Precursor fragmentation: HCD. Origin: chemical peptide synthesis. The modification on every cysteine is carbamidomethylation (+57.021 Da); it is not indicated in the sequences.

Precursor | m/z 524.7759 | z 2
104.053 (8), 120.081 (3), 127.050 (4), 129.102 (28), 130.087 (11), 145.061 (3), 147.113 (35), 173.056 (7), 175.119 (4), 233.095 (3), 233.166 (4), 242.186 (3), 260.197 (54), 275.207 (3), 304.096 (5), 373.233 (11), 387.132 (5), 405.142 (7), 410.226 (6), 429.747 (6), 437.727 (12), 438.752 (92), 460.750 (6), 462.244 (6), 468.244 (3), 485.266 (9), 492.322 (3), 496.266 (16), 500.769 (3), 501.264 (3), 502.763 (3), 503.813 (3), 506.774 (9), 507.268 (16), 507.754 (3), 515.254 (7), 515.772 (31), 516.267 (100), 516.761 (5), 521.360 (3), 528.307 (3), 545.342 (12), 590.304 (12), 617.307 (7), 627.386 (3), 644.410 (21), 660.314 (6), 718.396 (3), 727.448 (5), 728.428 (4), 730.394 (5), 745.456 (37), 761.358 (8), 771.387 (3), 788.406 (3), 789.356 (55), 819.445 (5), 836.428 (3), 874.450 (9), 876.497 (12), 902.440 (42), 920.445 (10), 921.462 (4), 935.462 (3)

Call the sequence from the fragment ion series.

Precursor record: m/z 524.7759 | charge 2+ | neutral mass 1047.537 Da.

y series, read from the C-terminus, starting from water plus a proton (19.018):
y1 147.113: +128.095 = K
y2 260.197: +113.084 = L/I
y4 545.342: +285.145 = tentatively E + R, or V + W, order unknown
y5 644.410: +99.068 = V
y6 745.456: +101.046 = T
y7 876.497: +131.041 = M
Intact peptide (MH+) less the final y ion: 172.05 = tentatively D + G, order unknown

b fragments, read from the N-terminus, starting with one proton (1.007):
b2 173.056: +172.049 = tentatively D + G, order unknown
b3 304.096: +131.040 = M
b4 405.142: +101.046 = T
b6 660.314: +255.172 = tentatively R + V, order unknown
b7 789.356: +129.042 = E
b8 902.440: +113.084 = L/I
What is left from the last b ion to MH+ less water: 128.09 = K

From b 660.314, y 545.342 and the neutral mass: 156.10 = R

From these steps alone: <172.049>MTVRELK. Any L could be I.

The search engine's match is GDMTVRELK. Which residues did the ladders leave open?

- GD: calculated 172.048, observed 172.049
Total: 1047.538 Da calculated, 1047.537 Da from the precursor.

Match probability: 99%
Fragment matches: 147.113 y1, 260.197 y2, 545.342 y4, 644.410 y5, 745.456 y6, 373.233 y6++, 876.497 y7, 438.752 y7++, 496.266 y8++, 173.056 b2, 304.096 b3, 405.142 b4, 660.314 b6, 789.356 b7, 902.440 b8, 129.102 y1-H2O, 130.087 y1-NH3, 242.186 y2-H2O, 627.386 y5-NH3, 727.448 y6-H2O, 728.428 y6-NH3, 429.747 y7-H2O++, 387.132 b4-H2O, 145.061 a2, 761.358 a7, 874.450 a8, 515.772 p-H2O++, 516.267 p-NH3++, 233.095 internal MT, 104.053 Imm-M